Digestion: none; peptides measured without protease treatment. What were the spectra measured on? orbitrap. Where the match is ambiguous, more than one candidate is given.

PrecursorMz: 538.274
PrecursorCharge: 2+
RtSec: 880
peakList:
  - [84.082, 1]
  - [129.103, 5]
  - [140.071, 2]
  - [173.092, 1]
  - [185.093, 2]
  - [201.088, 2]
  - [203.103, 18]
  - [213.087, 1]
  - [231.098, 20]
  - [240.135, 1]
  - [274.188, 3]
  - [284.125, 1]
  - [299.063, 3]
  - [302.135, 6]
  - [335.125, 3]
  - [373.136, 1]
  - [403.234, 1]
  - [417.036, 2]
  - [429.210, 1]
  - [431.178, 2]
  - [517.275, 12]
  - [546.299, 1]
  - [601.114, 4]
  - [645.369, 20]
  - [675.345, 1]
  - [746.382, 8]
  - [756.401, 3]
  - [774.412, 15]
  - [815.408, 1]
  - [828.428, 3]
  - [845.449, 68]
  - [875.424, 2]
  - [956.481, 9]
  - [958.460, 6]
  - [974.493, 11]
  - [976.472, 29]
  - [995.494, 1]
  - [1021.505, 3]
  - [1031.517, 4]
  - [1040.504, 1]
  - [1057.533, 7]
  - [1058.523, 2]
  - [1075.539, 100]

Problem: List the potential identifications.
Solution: TEAEKNERV
Chance of being right: 99%

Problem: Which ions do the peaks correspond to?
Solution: [(84.082, "imm K-NH3"), (173.092, "internal-EA-CO"), (201.088, "internal-EA"), (203.103, "a2"), (213.087, "b2-H2O"), (231.098, "b2"), (274.188, "y2"), (284.125, "b3-H2O"), (302.135, "b3"), (403.234, "y3"), (431.178, "b4"), (517.275, "y4"), (645.369, "y5"), (756.401, "y6-H2O"), (774.412, "y6"), (828.428, "y7-NH3"), (845.449, "y7"), (956.481, "y8-H2O"), (958.460, "b8"), (974.493, "y8"), (1075.539, "p")]

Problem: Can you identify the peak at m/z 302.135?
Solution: The ion b3 accounts for m/z 302.135: the first 3 residues (TEA), charge 1+.

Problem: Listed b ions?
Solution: b2, b3, b4 and b8.

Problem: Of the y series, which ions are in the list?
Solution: y2, y3, y4, y5, y6, y7 and y8.

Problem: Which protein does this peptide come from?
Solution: Moesin (MSN, P26038), residues 510 to 518; number of other genes with the same peptide: 1.